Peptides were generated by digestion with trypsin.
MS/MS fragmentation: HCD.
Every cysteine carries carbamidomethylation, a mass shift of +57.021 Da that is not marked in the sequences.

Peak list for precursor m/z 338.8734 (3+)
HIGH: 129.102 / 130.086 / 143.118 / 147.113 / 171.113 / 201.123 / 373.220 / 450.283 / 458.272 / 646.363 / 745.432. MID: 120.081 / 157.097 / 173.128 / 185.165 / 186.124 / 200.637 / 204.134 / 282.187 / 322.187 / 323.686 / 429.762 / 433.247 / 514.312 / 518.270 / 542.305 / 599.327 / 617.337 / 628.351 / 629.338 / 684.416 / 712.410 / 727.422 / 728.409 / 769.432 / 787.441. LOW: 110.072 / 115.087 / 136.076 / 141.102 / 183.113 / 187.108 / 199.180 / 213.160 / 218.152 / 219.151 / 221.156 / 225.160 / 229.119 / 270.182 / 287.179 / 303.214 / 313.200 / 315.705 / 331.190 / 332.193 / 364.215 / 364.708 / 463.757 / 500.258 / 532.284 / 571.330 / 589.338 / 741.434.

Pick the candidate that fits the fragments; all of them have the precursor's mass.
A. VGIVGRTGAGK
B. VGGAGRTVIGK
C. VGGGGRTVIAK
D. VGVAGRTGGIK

Choice A (VGIVGRTGAGK). Per candidate, the matched b and y ions number 12 for A, 6 for B, 5 for C and 4 for D.

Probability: 0.99
Identified fragments:
* 129.102 = a2
* 130.086 = y1-17
* 143.118 = int GI-28
* 147.113 = y1
* 157.097 = b2
* 171.113 = int GI
* 185.165 = int IV-28
* 186.124 = y2-18
* 187.108 = y2-17
* 204.134 = y2
* 213.160 = int IV
* 270.182 = b3
* 313.200 = int VGR
* 323.686 = y7^2+
* 332.193 = y4
* 364.215 = y8-18^2+
* 364.708 = y8-17^2+
* 373.220 = y8^2+
* 429.762 = y9^2+
* 458.272 = y10^2+
* 571.330 = y6-18
* 589.338 = y6
* 628.351 = y7-18
* 629.338 = y7-17
* 646.363 = y7
* 727.422 = y8-18
* 728.409 = y8-17
* 745.432 = y8